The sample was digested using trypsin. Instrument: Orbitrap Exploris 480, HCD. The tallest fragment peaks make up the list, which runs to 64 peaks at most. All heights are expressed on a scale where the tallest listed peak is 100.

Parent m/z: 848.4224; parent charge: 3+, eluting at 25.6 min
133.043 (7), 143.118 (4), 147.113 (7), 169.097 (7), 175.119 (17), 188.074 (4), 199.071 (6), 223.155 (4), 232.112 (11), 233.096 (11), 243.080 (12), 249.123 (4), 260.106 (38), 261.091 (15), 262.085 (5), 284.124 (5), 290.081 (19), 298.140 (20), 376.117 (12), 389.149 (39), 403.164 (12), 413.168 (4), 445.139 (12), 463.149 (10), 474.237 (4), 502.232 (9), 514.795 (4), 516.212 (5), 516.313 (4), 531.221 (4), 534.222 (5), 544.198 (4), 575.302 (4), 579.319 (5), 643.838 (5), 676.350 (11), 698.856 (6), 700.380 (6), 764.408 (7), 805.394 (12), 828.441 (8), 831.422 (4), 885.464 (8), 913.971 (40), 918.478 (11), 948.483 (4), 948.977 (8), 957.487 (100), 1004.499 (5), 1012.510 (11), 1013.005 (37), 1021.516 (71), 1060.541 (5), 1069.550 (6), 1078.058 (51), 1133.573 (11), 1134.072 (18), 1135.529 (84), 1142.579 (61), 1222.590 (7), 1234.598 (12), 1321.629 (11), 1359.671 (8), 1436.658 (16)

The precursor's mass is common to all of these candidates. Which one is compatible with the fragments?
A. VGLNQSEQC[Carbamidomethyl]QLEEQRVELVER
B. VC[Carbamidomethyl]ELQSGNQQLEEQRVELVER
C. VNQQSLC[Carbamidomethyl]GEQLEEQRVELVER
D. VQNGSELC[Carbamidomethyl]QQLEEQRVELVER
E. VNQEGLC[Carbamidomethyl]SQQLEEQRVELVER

Pick B, VC[Carbamidomethyl]ELQSGNQQLEEQRVELVER.

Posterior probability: 99%
Explained peaks: 133.043 (Imm-C(cam)) | 175.119 (y1) | 232.112 (a2) | 260.106 (b2) | 262.085 (int C[Carbamidomethyl]E-CO) | 290.081 (int C[Carbamidomethyl]E) | 389.149 (b3) | 403.164 (int C[Carbamidomethyl]EL) | 474.237 (a4) | 502.232 (b4) | 514.795 (y8++) | 516.313 (y4) | 531.221 (int C[Carbamidomethyl]ELQ) | 579.319 (y9++) | 643.838 (y10++) | 700.380 (y11++) | 764.408 (y12++) | 828.441 (y13++) | 885.464 (y14++) | 913.971 (y15++) | 948.483 (y16-H2O++) | 948.977 (y16-NH3++) | 957.487 (y16++) | 1012.510 (y17-H2O++) | 1013.005 (y17-NH3++) | 1021.516 (y17++) | 1069.550 (y18-NH3++) | 1078.058 (y18++) | 1133.573 (y19-H2O++) | 1134.072 (y19-NH3++) | 1142.579 (y19++) | 1222.590 (y20++)
Likely co-fragmented peptide: MEDSVGC[Carbamidomethyl]LETAEEVK (2+), giving 147.113 (y1) | 261.091 (b2) | 376.117 (b3) | 463.149 (b4) | 575.302 (y5) | 676.350 (y6) | 805.394 (y7) | 918.478 (y8) | 1135.529 (y10) | 1234.598 (y11) | 1321.629 (y12) | 1436.658 (y13)